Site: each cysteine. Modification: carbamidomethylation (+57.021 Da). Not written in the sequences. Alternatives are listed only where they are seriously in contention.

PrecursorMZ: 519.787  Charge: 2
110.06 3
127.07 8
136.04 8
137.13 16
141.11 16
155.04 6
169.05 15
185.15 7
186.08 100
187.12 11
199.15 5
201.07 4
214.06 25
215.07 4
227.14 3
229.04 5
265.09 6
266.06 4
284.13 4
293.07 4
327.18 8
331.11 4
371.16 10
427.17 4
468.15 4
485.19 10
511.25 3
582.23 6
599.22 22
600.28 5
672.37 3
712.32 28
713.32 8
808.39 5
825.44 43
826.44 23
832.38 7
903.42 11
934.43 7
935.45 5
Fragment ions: 155.04 -> y1 +K[Label:13C(6)15N(2)], 284.13 -> y2 +E, 371.16 -> y3 +S, 485.19 -> y4 +N, 599.22 -> y5 +N, 712.32 -> y6 +L, 825.44 -> y7 +L, 214.06 -> b2 +NV, 327.18 -> b3 +L, 137.13 -> y1-H2O, 468.15 -> y4-NH3, 582.23 -> y5-NH3, 808.39 -> y7-NH3, 186.08 -> a2, 600.28 -> y5 isotope, 713.32 -> y6 isotope, 826.44 -> y7 isotope
Hits:
- NVLLNNSEK[Label:13C(6)15N(2)]: near certain, 99%
Molecular formula: C37[13C]6H75N11[15N]2O16 | Matched intensity: 68% | Species: Homo sapiens | Precursor neutral mass: 1037.559 Da | Order taken from the database: N1-V2

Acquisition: This sample is of Homo sapiens origin. Run on Orbitrap Fusion. Fragment m/z values are accurate only to about 0.5.